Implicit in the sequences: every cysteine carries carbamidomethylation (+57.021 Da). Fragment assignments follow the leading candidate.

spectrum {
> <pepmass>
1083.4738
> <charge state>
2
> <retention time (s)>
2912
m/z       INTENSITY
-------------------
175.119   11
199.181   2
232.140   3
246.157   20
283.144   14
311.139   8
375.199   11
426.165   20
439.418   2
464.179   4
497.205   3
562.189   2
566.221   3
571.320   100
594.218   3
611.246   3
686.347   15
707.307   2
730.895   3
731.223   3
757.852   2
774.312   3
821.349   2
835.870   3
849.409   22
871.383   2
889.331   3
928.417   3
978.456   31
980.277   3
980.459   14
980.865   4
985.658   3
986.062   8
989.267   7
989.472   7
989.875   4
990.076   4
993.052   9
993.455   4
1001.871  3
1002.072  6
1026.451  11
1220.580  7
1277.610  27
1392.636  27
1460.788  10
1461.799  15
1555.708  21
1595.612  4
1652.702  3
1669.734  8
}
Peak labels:
175.119: y1
246.157: y2
283.144: a2
311.139: b2
375.199: y3
426.165: b3
464.179: int(YDAN)
497.205: b4
571.320: y5
594.218: b5-NH3
611.246: b5
686.347: y6
774.312: b6
849.409: y7
889.331: b7
928.417: y15^2
978.456: y8
1220.580: y9
1277.610: y10
1392.636: y11
1555.708: y12
1595.612: b12
1652.702: y13-NH3
1669.734: y13
Peptide candidates:
1. FYDANYDGK[+114.0429]EYDPVEAR [high]
Elemental formula: C96H132N24O34
Calculated mass: 2164.9338 Da
Matched intensity: 72%
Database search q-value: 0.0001
Protein match: Microtubule-associated protein RP/EB family member 2 (Mapre2, Q8R001)
Location: 156-172

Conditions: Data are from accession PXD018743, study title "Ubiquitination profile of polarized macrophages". Organism of origin: Mus musculus. Digestion of the proteins employed trypsin. Which instrument and fragmentation? Q Exactive and HCD.